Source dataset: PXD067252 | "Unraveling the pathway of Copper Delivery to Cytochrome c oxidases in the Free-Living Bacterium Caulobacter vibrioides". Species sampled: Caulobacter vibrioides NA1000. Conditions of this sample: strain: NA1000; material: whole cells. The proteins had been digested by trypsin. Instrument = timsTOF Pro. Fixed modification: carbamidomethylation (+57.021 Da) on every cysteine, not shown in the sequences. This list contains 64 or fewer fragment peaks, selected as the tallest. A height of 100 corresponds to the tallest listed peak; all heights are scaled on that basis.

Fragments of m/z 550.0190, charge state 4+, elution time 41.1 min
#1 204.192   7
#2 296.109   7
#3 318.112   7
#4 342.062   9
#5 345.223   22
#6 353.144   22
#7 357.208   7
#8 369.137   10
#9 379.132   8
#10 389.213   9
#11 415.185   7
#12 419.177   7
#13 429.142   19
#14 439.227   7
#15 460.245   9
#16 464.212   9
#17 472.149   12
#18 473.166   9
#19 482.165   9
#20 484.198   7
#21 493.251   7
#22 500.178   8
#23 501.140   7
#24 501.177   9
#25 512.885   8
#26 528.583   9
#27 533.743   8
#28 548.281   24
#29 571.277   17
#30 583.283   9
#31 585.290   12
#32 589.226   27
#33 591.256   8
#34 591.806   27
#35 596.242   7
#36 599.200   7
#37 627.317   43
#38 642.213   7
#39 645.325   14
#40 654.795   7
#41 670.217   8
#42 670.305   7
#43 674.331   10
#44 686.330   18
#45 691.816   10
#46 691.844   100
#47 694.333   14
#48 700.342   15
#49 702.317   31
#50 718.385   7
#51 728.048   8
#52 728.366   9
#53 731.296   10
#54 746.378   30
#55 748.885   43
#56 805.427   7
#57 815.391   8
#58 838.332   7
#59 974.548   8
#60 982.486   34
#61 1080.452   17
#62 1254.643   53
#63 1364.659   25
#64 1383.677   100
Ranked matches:
* EADMAALIEASLGAHGDRVDR - 90%
Modifications: none
Molecular formula: C90H149N29O33S
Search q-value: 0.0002
Observed mass: 2196.047 Da
Matched peaks:
- y3 +VDR, 389.213
- y9, 982.486
- y10^2 +L, 548.281
- y11^2 +S, 591.806
- y12^2 +A, 627.317
- y13^2 +E, 691.844
- b6, 589.226
- b7 +L, 702.317
- b8 +I, 815.391
- y6-NH3, 700.342
- y11-NH3^2, 583.283
- y13-H2O, 1364.659
- b4-H2O, 429.142
- b5-H2O, 500.178
- int. ADM, 318.112